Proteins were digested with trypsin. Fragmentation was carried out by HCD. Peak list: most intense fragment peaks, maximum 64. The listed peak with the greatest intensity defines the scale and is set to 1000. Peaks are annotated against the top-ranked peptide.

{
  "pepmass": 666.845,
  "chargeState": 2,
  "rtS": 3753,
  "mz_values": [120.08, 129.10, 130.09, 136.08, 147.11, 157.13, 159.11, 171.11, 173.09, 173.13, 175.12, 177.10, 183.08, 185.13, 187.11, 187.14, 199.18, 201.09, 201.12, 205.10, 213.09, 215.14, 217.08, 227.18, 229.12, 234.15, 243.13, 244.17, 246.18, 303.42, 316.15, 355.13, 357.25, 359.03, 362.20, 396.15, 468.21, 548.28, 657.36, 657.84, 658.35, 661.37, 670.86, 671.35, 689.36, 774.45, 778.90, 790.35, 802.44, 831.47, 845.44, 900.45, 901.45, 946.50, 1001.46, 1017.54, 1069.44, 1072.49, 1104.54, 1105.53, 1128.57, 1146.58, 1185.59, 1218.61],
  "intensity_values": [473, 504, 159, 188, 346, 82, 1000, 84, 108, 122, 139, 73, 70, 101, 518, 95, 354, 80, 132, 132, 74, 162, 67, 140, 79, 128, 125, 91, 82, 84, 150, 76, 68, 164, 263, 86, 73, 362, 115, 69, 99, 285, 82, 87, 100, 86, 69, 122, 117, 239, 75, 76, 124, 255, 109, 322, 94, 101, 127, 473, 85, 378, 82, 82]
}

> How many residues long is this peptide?
Residue count: 13.

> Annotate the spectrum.
147.11 (y1 +K), 234.15 (y2 +S), 362.20 (y4 +GA), 548.28 (y5 +W), 661.37 (y6 +L), 774.45 (y7 +L), 831.47 (y8 +G), 946.50 (y9 +D), 1017.54 (y10 +A), 1146.58 (y11 +E), 187.11 (b2 +SV), 316.15 (b3 +E), 129.10 (y1-18), 130.09 (y1-17), 1128.57 (y11-18), 159.11 (a2), 657.84 (p-18^2+), 171.11 (int(GL)), 173.09 (int(EA-28)), 183.08 (int(EA-18)), 199.18 (int(LL-28)), 201.09 (int(EA)), 201.12 (int(VE-28)), 227.18 (int(LL)), 229.12 (int(VE)), 658.35 (p-18^2+ M+1)

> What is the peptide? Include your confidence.
SVEADGLLWGASK
Estimated confidence: high, 99%

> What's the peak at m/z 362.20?
The m/z 362.20 peak is y4, meaning the last 4 residues (GASK), charge 1+.